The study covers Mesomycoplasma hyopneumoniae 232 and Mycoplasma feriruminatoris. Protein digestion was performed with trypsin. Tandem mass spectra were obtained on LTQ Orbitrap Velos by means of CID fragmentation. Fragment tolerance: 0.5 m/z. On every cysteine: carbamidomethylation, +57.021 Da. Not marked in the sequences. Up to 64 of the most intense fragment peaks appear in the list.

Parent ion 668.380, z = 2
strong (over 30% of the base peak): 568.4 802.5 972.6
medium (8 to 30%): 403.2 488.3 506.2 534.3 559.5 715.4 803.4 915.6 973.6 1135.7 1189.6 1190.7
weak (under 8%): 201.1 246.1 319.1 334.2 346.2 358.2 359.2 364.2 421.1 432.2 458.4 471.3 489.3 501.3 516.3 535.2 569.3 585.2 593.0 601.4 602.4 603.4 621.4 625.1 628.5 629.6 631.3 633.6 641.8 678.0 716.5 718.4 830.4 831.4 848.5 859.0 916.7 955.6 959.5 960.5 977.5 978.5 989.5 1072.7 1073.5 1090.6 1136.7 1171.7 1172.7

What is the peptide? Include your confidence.
SLYGLSNLELVK
Conf.: 99%

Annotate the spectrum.
201.1 [b2], 246.1 [y2], 346.2 [b3-H2O], 358.2 [y6^2], 359.2 [y3], 364.2 [b3], 403.2 [b4-H2O], 421.1 [b4], 488.3 [y4], 489.3 [y4 isotope], 506.2 [a5], 516.3 [b5-H2O], 534.3 [b5], 535.2 [b5 isotope], 559.5 [y10-H2O^2], 568.4 [y10^2], 601.4 [y5], 602.4 [y5 isotope], 603.4 [b6-H2O], 621.4 [b6], 625.1 [y11^2], 715.4 [y6], 716.5 [y6 isotope], 718.4 [b7-NH3], 802.5 [y7], 803.4 [y7 isotope], 830.4 [b8-H2O], 831.4 [b8-NH3], 848.5 [b8], 915.6 [y8], 916.7 [y8 isotope], 959.5 [b9-H2O], 972.6 [y9], 973.6 [y9 isotope], 977.5 [b9], 978.5 [b9 isotope], 1073.5 [b10-NH3], 1090.6 [b10], 1135.7 [y10], 1136.7 [y10 isotope], 1171.7 [b11-H2O], 1189.6 [b11], 1190.7 [b11 isotope]